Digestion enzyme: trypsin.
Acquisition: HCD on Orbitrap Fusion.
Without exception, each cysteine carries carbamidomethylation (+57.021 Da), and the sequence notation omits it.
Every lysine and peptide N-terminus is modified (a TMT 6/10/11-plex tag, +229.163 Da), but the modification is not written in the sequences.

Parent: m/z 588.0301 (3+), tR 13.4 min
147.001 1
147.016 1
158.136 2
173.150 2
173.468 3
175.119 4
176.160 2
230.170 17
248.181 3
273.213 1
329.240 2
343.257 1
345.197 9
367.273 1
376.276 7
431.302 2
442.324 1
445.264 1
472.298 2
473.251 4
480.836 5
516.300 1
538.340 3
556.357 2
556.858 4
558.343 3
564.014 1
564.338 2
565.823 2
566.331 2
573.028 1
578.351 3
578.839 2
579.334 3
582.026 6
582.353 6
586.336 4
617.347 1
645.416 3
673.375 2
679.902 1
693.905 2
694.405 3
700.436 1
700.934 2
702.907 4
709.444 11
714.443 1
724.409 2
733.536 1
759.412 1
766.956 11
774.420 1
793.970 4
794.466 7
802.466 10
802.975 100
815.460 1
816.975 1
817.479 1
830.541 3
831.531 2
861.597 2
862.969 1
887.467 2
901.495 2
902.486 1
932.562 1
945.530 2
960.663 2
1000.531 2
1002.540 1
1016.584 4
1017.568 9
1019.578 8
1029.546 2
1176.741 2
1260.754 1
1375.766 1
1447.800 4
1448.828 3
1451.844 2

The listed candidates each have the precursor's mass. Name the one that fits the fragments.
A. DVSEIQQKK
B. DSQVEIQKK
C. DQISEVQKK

Answer: C
Match counts for b and y ions: 10 for A, 10 for B and 16 for C.

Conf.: 99%
Fragment annotation: whole tag = 230.17, b1 = 345.20, y2^2+ = 367.27, y1 = 376.28, y3^2+ = 431.30, a2 = 445.26, y4^2+ = 480.84, a3 = 558.34, precursor-H2O^3+ = 582.03, precursor-NH3^3+ = 582.35, b3 = 586.34, y7^2+ = 645.42, b4 = 673.38, b8^2+ = 693.91, b8^2+ M+1 = 694.41, y8-H2O^2+ = 700.44, y8-NH3^2+ = 700.93, y8^2+ = 709.44, y2 = 733.54, y3 = 861.60, b6 = 901.50, y4 = 960.66, b7 = 1029.55, y6 = 1176.74